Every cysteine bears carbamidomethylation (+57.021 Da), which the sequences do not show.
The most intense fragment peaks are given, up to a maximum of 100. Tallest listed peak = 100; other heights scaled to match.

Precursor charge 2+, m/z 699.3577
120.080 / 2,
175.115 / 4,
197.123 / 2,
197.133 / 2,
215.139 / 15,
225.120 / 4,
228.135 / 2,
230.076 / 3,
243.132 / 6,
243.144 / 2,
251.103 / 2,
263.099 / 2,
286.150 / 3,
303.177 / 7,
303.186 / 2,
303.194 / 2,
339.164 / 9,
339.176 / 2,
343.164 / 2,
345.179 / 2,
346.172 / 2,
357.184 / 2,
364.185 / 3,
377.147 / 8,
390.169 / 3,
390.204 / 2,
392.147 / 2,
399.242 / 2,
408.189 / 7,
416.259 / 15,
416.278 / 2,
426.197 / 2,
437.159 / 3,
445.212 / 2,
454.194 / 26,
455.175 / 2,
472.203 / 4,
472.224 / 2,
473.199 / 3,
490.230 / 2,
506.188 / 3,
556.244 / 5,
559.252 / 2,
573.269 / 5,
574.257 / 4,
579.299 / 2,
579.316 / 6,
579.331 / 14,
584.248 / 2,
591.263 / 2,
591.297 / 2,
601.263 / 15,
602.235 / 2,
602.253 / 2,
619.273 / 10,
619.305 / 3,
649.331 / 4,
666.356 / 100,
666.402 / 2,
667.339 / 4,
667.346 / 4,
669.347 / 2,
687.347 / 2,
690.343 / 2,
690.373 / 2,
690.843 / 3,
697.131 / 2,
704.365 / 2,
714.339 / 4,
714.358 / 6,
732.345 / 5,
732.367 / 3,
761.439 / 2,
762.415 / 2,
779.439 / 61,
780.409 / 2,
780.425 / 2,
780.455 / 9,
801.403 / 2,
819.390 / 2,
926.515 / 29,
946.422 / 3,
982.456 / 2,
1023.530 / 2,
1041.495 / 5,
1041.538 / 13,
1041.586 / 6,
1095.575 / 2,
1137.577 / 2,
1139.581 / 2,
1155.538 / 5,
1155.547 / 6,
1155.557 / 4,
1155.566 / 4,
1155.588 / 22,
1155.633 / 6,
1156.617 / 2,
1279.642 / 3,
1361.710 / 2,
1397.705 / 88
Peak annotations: 120.080 (Imm-F); 215.139 (a2); 225.120 (b2-H2O); 228.135 (internal LN); 230.076 (internal ND); 243.132 (b2); 251.103 (internal SY); 286.150 (y2-NH3); 303.177 (y2); 339.164 (b3-H2O); 343.164 (internal LND); 357.184 (b3); 364.185 (internal ISY); 377.147 (internal NDF); 399.242 (y3-NH3); 416.259 (y3); 454.194 (b4-H2O); 455.175 (b4-NH3); 472.203 (b4); 490.230 (internal LNDF); 579.331 (y4); 601.263 (b5-H2O); 602.253 (b5-NH3); 619.273 (b5); 649.331 (y5-NH3); 666.356 (y5); 690.343 (prec-H2O^2); 690.843 (prec-NH3^2); 704.365 (a6); 714.339 (b6-H2O); 732.367 (b6); 761.439 (y6-H2O); 762.415 (y6-NH3); 779.439 (y6); 819.390 (b7); 926.515 (y7); 982.456 (b8); 1023.530 (y8-H2O); 1041.538 (y8); 1137.577 (y9-H2O); 1155.588 (y9); 1397.705 (prec)
Peptide candidates:
1) ELNDFISYLQR (prob. 0.99)
Modifications: none
Molecular formula: C63H96N16O20
Mass error: +1.5 ppm
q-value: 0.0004
Protein match: Protein disulfide-isomerase A3 (Pdia3, P27773)
Protein positions: 472-482
Organism: Mus musculus
Neutral mass: 1396.701 Da
Residues whose order the peaks leave open: E1-L2, Q10-R11

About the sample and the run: The sample derives from Mus musculus. Proteins were proteolysed with trypsin. Mass spectrometer used: TripleTOF 5600.